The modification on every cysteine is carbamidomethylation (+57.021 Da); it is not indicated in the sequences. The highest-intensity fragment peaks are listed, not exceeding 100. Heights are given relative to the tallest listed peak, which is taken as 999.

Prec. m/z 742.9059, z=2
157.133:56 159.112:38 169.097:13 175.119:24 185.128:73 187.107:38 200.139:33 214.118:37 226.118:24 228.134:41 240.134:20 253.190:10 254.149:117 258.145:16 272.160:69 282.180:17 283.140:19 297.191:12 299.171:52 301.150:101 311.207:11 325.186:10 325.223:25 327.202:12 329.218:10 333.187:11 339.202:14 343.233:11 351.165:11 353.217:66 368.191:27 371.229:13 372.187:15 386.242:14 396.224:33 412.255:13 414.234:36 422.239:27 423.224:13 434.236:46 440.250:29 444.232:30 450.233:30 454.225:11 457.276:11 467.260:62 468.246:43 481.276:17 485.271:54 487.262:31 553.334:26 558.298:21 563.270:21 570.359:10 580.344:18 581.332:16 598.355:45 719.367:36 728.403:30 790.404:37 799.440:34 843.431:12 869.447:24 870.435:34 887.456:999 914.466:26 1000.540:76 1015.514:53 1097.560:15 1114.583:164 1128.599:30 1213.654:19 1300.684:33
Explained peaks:
175.12	y1 +R
333.19	y3 +GT
434.24	y4 +T
719.37	y7 +GVE
790.40	y8 +A
887.46	y9 +P
444.23	y9^2+
1000.54	y10 +I
1114.58	y11 +N
1213.65	y12 +V
1300.68	y13 +S
185.13	b2 +AL
272.16	b3 +S
371.23	b4 +V
485.27	b5 +N
598.36	b6 +I
869.45	y9-H2O
870.44	y9-NH3
1097.56	y11-NH3
254.15	b3-H2O
353.22	b4-H2O
467.26	b5-H2O
468.25	b5-NH3
580.34	b6-H2O
581.33	b6-NH3
157.13	a2
343.23	a4
457.28	a5
570.36	a6
159.11	internal-SV-CO
169.10	internal-PA
187.11	internal-SV
200.14	internal-NI-CO
214.12	internal-VN
226.12	internal-PAG
228.13	internal-NI
282.18	internal-IPA
283.14	internal-SVN-H2O
301.15	internal-SVN
325.19	internal-NIP
327.20	internal-VNI
339.20	internal-IPAG
396.22	internal-NIPA
414.23	internal-LSVN
Call: ALSVNIPAGVETGTR
Estimated confidence: secure
Explained intensity: 81%
Bonds covered: 10 of 14
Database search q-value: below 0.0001
From protein: Chaperone protein DnaJ (dnaJ, Q5LWJ5)
Taxon: Ruegeria pomeroyi
Neutral mass: 1483.797 Da
Residues the ladder does not order: A1-L2, G9-E11, G13-T14
Probably co-isolated: LGSVLTDAGLAPQSR/2 at m/z 742.91, with b3 258.15, y4 487.26, y5 558.30, y7 728.40, y8 799.44, y9 914.47, y10 1015.51, y11 1128.60

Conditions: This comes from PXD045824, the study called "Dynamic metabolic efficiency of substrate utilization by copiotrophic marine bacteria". Species listed for the study: Alteromonas macleodii and Ruegeria pomeroyi DSS-3. Conditions of this sample: strain: DSS-3; material: cells; medium: acetate. Proteins were digested with trypsin. Measurements were performed with Orbitrap Fusion as the instrument.